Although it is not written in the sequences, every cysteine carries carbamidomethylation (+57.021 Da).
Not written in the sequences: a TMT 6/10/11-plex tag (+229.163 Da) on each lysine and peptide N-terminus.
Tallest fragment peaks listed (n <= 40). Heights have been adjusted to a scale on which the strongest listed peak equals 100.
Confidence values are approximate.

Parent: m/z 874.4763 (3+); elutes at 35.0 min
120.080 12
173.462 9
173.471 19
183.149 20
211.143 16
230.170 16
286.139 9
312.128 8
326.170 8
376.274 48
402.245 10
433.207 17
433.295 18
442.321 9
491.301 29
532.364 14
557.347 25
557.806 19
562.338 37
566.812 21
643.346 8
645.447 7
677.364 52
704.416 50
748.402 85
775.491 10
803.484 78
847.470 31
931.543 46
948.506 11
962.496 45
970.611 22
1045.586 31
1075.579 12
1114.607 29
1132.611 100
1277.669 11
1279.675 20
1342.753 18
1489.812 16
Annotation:
376.274 → y1
491.301 → y2
562.338 → y3
677.364 → y4
748.402 → y5
847.470 → y6
962.496 → y7
1075.579 → y8
1279.675 → y10
442.321 → b2
557.347 → b3
704.416 → b4
803.484 → b5
931.543 → b6
1045.586 → b7
1132.611 → b8
1342.753 → b10
1489.812 → b11
1114.607 → b8-H2O
775.491 → a5
183.149 → int PI-CO
211.143 → int PI
286.139 → int GLD
433.207 → int FGLD
643.346 → int PIFGLD
120.080 → imm. F
230.170 → intact tag
Candidate: LVDFVQNSPIFGLDVADADK
Assignment confidence: 99%
Error: -3.2 ppm
Bond coverage: 17 of 19
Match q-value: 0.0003
Source protein: Putative tRNA-binding protein (CTHT_0035530, G0S6Y9)
Measured neutral mass: 2620.407 Da
Residues whose order the peaks leave open: L1-V2, P9-I10

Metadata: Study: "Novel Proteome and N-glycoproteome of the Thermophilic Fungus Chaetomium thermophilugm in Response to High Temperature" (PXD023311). The sample originates from Thermochaetoides thermophila. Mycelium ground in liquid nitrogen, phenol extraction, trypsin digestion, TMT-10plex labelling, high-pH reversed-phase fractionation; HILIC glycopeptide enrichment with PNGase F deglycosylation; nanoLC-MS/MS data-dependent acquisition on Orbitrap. Experimental condition: strain: CGMCC 3.17990; material: mycelium; medium: CCM medium; time: 3 days growth; temperature: 30, 50 and 55 °C mixed in one TMT set; fraction: 4. Digestion was done with trypsin. Spectra were recorded on Q Exactive Plus using HCD fragmentation.